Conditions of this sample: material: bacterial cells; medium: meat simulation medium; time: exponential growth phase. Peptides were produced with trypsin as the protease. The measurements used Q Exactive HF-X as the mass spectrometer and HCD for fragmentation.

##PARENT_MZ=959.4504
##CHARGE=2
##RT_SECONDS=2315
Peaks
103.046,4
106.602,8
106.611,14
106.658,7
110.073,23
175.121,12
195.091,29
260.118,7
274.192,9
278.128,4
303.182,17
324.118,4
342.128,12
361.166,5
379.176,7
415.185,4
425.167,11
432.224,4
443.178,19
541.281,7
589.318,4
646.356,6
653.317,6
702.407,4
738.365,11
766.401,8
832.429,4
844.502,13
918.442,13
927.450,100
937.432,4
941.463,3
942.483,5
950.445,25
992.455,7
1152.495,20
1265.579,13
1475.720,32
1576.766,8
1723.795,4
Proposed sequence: HGM(+15.99)TPIIC(+57.02)C(+57.02)GETLEQR - secure, 99%
PTMs: oxidation on M3, carbamidomethylation on C8 and carbamidomethylation on C9
Calculated monoisotopic mass: 1916.8543 Da
Explained intensity: 79%
Organism: Brochothrix thermosphacta
Precursor neutral mass: 1916.886 Da
Fragment assignments: {"175.121": "y1", "303.182": "y2", "432.224": "y3", "646.356": "y5", "832.429": "y7", "992.455": "y8", "1152.495": "y9", "1265.579": "y10", "1475.720": "y12", "738.365": "y12^2+", "1576.766": "y13", "1723.795": "y14", "195.091": "b2", "342.128": "b3", "443.178": "b4", "653.317": "b6", "766.401": "b7", "278.128": "b3-CH4SO", "324.118": "b3-H2O", "379.176": "b4-CH4SO", "425.167": "b4-H2O", "589.318": "b6-CH4SO", "702.407": "b7-CH4SO", "927.450": "parent-CH4SO^2+", "950.445": "parent-H2O^2+", "110.073": "imm(H)"}